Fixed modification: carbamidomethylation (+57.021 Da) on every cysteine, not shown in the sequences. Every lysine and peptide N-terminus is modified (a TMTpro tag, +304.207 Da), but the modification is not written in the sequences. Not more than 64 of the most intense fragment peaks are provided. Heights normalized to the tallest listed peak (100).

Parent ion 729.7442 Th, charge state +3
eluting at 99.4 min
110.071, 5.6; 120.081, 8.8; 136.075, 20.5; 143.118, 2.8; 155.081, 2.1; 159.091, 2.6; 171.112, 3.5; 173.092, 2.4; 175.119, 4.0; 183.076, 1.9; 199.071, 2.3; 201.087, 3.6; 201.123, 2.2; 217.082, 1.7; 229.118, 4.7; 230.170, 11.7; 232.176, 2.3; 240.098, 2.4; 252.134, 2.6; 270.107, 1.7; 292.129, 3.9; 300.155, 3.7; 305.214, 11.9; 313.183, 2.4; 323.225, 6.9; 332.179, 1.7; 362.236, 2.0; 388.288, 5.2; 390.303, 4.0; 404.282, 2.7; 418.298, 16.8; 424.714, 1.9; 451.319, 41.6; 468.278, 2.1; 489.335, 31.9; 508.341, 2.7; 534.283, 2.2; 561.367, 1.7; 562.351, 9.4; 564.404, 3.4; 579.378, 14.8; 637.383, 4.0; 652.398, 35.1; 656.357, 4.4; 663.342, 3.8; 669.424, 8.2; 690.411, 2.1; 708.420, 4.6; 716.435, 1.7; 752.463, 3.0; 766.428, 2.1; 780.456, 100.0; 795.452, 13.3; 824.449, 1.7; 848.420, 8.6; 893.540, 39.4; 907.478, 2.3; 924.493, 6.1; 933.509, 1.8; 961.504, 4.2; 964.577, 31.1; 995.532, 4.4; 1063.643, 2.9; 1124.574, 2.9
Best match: IAYQLAVEAESEQK, probability 0.99
Modified residues: only the fixed ones | Theoretical neutral mass: 2186.2080 Da | Error: +1.3 ppm | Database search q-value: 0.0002 | Protein: Coatomer subunit beta' (Copb2, O55029) | Organism: Mus musculus | Residues whose order the peaks leave open: none
Ions assigned:
110.071, 5.6 = unknown; 120.081, 8.8 = unknown; 136.075, 20.5 = immonium Y; 143.118, 2.8 = internal AV-CO; 155.081, 2.1 = unknown; 159.091, 2.6 = unknown; 171.112, 3.5 = internal AV; 173.092, 2.4 = internal EA-CO; 175.119, 4.0 = unknown; 183.076, 1.9 = internal EA-H2O; 199.071, 2.3 = internal ES-H2O; 201.087, 3.6 = internal EA; 201.123, 2.2 = internal VE-CO; 217.082, 1.7 = internal ES; 229.118, 4.7 = internal VE; 230.170, 11.7 = unknown; 232.176, 2.3 = unknown; 240.098, 2.4 = unknown; 252.134, 2.6 = unknown; 270.107, 1.7 = unknown; 292.129, 3.9 = internal YQ; 300.155, 3.7 = internal AVE; 305.214, 11.9 = tag ion; 313.183, 2.4 = unknown; 323.225, 6.9 = unknown; 332.179, 1.7 = unknown; 362.236, 2.0 = unknown; 388.288, 5.2 = unknown; 390.303, 4.0 = a_1; 404.282, 2.7 = unknown; 418.298, 16.8 = b_1; 424.714, 1.9 = unknown; 451.319, 41.6 = y_1; 468.278, 2.1 = unknown; 489.335, 31.9 = b_2; 508.341, 2.7 = unknown; 534.283, 2.2 = unknown; 561.367, 1.7 = y_2-H2O; 562.351, 9.4 = y_2-NH3; 564.404, 3.4 = unknown; 579.378, 14.8 = y_2; 637.383, 4.0 = unknown; 652.398, 35.1 = b_3; 656.357, 4.4 = unknown; 663.342, 3.8 = unknown; 669.424, 8.2 = unknown; 690.411, 2.1 = y_3-H2O; 708.420, 4.6 = y_3; 716.435, 1.7 = unknown; 752.463, 3.0 = a_4; 766.428, 2.1 = unknown; 780.456, 100.0 = b_4; 795.452, 13.3 = y_4; 824.449, 1.7 = unknown; 848.420, 8.6 = unknown; 893.540, 39.4 = b_5; 907.478, 2.3 = unknown; 924.493, 6.1 = y_5; 933.509, 1.8 = unknown; 961.504, 4.2 = unknown; 964.577, 31.1 = b_6; 995.532, 4.4 = y_6; 1063.643, 2.9 = b_7; 1124.574, 2.9 = y_7

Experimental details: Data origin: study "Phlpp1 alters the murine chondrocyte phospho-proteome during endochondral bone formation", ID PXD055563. organism=Mus musculus. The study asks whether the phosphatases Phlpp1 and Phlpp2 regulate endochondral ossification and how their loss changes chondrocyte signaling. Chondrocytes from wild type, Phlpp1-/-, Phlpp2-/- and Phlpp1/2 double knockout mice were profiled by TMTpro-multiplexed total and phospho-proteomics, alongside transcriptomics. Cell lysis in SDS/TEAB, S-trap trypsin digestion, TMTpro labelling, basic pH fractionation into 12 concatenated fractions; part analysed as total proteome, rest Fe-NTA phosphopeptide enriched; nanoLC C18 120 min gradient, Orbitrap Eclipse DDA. The sample: material: chondrocytes; extract: total protein (unenriched); fraction: 05. Cleavage enzyme: trypsin.